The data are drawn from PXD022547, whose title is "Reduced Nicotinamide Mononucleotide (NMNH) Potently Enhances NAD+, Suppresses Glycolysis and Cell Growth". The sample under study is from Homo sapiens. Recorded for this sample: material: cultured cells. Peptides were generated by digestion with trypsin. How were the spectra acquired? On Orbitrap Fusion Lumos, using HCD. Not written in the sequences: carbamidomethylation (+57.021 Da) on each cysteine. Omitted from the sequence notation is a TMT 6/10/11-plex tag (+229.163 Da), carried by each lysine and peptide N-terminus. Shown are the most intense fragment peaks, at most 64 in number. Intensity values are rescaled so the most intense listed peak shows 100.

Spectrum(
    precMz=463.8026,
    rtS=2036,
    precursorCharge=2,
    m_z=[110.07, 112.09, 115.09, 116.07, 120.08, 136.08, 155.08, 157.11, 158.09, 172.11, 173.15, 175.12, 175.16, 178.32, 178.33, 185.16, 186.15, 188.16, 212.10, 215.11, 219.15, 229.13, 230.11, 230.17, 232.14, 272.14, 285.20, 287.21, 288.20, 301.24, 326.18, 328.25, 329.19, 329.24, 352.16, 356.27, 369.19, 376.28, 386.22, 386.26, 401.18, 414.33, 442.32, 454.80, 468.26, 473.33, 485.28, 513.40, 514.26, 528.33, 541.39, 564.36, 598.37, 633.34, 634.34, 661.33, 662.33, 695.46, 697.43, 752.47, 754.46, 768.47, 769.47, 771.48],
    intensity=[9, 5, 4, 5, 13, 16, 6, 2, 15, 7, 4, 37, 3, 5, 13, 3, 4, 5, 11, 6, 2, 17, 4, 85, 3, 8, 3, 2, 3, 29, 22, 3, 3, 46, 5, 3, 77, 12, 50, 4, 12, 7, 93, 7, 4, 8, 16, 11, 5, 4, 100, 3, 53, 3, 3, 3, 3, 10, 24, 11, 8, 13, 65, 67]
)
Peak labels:
mz,ion
175.12,y1+ +R
232.14,y2+ +G
386.22,y4+ +PG
485.28,y5+ +V
598.37,y6+ +L
329.24,b1+ +V
442.32,b2+ +L
541.39,b3+ +V
695.46,b5+ +PG
157.11,y1-H2O+
158.09,y1-NH3+
215.11,y2-NH3+
272.14,y3-NH3+
369.19,y4-NH3+
468.26,y5-NH3+
301.24,a1+
414.33,a2+
513.40,a3+
454.80,p-H2O++
155.08,internal-PG
212.10,internal-PGG
112.09,imm(R-NH3)
230.17,intact tag
Best hit: VLVPGGR (confident, 98%)
Mass error: -0.6 ppm
Share of listed intensity explained: 63%
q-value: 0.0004
Organism: Homo sapiens
Precursor neutral mass: 925.591 Da
Stretches of unproven order: P4-G5